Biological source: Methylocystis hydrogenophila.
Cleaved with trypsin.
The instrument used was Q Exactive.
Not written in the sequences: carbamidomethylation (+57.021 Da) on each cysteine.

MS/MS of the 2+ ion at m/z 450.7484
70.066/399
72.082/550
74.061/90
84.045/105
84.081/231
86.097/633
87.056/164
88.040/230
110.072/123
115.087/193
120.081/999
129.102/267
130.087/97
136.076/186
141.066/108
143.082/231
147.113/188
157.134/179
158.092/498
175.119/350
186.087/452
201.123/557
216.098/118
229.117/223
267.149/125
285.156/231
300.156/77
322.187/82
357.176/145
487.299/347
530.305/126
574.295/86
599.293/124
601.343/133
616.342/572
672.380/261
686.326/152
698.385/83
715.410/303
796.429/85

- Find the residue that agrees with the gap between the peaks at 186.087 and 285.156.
  The step is 99.069; valine (V) has residue mass 99.068 and matches it.

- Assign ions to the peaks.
  175.119 y1, 487.299 y5, 616.342 y6, 715.410 y7, 186.087 b2, 285.156 b3, 698.385 y7-NH3, 87.056 a1, 158.092 a2, 115.087 internal-AA-CO, 143.082 internal-AA, 201.123 internal-VE-CO, 229.117 internal-VE, 300.156 internal-AVE, 357.176 internal-AVEG, 72.082 imm V, 84.045 imm E-H2O, 86.097 imm L/I

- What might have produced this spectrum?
    NAVEGIAAR - 0.98